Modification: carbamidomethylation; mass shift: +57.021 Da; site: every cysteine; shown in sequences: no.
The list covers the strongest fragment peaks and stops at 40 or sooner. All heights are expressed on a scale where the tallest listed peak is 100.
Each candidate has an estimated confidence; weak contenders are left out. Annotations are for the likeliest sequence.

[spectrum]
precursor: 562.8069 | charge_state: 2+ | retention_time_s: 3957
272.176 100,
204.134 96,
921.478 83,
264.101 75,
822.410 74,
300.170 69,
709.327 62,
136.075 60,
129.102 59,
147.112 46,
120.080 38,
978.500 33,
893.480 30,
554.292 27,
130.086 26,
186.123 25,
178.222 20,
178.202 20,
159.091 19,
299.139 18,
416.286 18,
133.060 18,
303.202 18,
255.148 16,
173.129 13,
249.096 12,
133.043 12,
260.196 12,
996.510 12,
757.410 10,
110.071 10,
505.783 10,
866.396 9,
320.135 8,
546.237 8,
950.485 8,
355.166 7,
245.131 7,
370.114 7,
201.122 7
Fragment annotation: 147.112 y1 +K; 204.134 y2 +G; 303.202 y3 +V; 416.286 y4 +L; 757.410 y7 +PED; 505.783 y9++ +PR; 709.327 b6; 355.166 b6++; 822.410 b7 +L; 921.478 b8 +V; 978.500 b9 +G; 129.102 y1-H2O; 130.086 y1-NH3; 186.123 y2-H2O; 893.480 a8; 554.292 prec-NH3++
ID: NPRPEDLVGK (confident)
Modified residues: none
Formula: C48H81N15O16
Calculated mass: 1123.5986 Da
Error: +0.6 ppm
Share of listed intensity explained: 52%
Bonds covered: 6 of 9
Cleavage: one end was not made by the enzyme
Order not fixed by the main ion series: P2-R3, P4-D6

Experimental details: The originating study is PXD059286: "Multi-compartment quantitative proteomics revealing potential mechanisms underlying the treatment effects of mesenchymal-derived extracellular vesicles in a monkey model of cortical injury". Biological source: Macaca mulatta. Conditions of this sample: material: depleted plasma; health: cortical injury of primary motor cortex; time: 14 days after injury (before second infusion). Peptides were generated by digestion with trypsin. Instrument = Orbitrap Fusion Lumos; fragmentation = HCD.